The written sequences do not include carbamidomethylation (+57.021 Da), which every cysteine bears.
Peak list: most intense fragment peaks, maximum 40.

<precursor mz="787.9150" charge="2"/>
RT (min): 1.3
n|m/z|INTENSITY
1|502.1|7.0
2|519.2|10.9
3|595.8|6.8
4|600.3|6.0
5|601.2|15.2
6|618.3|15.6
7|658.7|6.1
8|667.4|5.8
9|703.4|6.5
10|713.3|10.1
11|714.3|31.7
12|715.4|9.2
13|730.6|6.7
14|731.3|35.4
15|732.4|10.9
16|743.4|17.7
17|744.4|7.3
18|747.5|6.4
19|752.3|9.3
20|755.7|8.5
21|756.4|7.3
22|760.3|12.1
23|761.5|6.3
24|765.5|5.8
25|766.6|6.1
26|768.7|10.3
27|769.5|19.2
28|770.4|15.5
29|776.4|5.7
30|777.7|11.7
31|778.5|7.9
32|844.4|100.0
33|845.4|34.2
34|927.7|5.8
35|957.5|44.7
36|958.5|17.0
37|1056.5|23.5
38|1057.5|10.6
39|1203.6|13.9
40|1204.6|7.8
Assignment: SGNLM[Oxidation]VLPLDQMLK (very high)
Mods: oxidation on M5 | Theoretical neutral mass: 1573.8208 Da | Precursor mass error: -3.4 ppm | Explained intensity: 68% | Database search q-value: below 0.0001 | Precursor neutral mass: 1573.815 Da | Residues the ladder does not order: S1-L4, M5-V6, L9-K14
Identified fragments: 502.1 = b(5)-NH3, 519.2 = y(4) or b(5), 600.3 = b(6)-H2O, 601.2 = b(6)-NH3, 618.3 = b(6), 703.4 = a(7), 713.3 = b(7)-H2O, 714.3 = b(7)-NH3, 715.4 = b(7)-NH3 13C, 731.3 = b(7), 732.4 = b(7) 13C, 747.5 = y(6), 844.4 = y(7), 845.4 = y(7) 13C, 957.5 = y(8), 958.5 = y(8) 13C, 1056.5 = b(10) or y(9), 1203.6 = y(10), 1204.6 = y(10) 13C

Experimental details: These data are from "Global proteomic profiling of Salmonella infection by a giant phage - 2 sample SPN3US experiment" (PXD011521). The proteins were cleaved with trypsin. What were the spectra measured on? LTQ Orbitrap Velos. Fragment masses are of low resolution, good to about 0.5 m/z.